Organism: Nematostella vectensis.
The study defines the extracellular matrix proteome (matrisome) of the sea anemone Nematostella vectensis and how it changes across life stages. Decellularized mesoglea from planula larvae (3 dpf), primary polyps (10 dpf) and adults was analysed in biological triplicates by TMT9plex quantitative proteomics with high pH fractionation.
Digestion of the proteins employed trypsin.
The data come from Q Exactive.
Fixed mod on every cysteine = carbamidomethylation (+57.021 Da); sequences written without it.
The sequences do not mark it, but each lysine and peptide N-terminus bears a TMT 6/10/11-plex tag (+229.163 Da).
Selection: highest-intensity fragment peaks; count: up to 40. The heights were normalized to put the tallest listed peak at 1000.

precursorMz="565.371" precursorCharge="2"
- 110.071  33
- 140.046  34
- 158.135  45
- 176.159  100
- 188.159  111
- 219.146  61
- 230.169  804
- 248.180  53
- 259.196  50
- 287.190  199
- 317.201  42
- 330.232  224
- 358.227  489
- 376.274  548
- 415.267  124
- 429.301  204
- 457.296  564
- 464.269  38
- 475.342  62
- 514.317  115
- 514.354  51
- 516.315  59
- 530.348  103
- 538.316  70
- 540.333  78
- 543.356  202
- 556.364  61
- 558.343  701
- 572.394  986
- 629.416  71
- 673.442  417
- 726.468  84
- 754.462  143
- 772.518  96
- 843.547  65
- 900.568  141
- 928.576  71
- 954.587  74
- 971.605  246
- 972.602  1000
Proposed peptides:
* GAVTPVK [99%]
PTMs: only the fixed ones; Chemical formula: C46[13C]8H94N10[15N]2O13; Intensity explained: 67%; Bonds covered: 6 of 6; Source protein: Counting factor associated protein D (NEMVEDRAFT_v1g185623, A7S4P4); Location: 339-345; Protein's organism: Nematostella vectensis; Order taken from the database: none
Assigned peaks: 230.169 = intact tag, 259.196 = a1, 287.190 = b1, 330.232 = a2, 358.227 = b2, 376.274 = y1, 429.301 = a3, 457.296 = b3, 475.342 = y2, 530.348 = a4, 540.333 = b4-H2O, 556.364 = precursor-H2O++, 558.343 = b4, 572.394 = y3, 673.442 = y4, 726.468 = a6, 754.462 = b6, 843.547 = y6